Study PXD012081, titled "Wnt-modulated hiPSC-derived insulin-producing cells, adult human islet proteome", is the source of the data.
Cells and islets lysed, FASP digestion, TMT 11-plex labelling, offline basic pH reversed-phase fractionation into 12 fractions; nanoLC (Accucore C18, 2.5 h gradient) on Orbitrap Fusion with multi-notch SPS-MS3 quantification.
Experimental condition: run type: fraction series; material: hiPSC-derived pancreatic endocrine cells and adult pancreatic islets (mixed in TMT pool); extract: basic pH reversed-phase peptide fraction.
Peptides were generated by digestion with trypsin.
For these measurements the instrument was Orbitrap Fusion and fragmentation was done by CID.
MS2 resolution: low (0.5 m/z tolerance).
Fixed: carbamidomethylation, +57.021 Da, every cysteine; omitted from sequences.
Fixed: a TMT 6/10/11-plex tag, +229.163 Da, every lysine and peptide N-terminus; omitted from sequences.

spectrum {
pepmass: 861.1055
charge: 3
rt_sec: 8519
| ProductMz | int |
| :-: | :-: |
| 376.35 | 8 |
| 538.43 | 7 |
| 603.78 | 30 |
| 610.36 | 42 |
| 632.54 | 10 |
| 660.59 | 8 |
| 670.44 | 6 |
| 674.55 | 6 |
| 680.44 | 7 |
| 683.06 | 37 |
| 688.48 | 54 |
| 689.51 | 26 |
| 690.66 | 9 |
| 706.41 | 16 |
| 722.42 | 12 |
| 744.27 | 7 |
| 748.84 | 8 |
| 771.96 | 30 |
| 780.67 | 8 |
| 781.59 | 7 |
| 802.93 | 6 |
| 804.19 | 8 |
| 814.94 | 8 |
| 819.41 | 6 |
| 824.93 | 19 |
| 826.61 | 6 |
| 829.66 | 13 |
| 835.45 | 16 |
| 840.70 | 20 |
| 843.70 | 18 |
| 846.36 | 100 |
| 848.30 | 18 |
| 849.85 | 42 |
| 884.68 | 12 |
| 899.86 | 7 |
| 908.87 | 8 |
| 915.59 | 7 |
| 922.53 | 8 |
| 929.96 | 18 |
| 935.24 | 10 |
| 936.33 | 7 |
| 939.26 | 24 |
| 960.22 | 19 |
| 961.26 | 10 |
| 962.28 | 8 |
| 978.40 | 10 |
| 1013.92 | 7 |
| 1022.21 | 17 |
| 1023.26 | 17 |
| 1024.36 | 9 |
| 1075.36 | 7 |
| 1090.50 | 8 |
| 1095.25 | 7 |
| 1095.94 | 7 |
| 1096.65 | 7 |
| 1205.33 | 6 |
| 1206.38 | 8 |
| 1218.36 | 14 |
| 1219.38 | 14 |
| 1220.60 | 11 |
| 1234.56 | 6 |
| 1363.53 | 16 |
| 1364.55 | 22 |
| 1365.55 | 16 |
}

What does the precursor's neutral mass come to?
2580.295 Da. Working: subtract the proton mass 1.00728 from the m/z, then multiply by 3.

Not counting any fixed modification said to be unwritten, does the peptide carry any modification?
No.

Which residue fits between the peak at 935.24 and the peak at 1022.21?
Difference 86.97, in line with serine (S) (residue mass 87.03).

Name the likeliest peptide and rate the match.
CALCLINMGTPVSSCPGGTK, probability 99%

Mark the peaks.
848.30 y6, 935.24 y7, 1022.21 y8, 1218.36 y10, 660.59 y11(2+), 1096.65 y19(2+), 960.22 b6, 1205.33 b8, 1363.53 b10, 780.67 b12(2+), 814.94 b13-H2O(2+), 688.48 y5 or y12(2+), 936.33 y7+i, 961.26 b6+i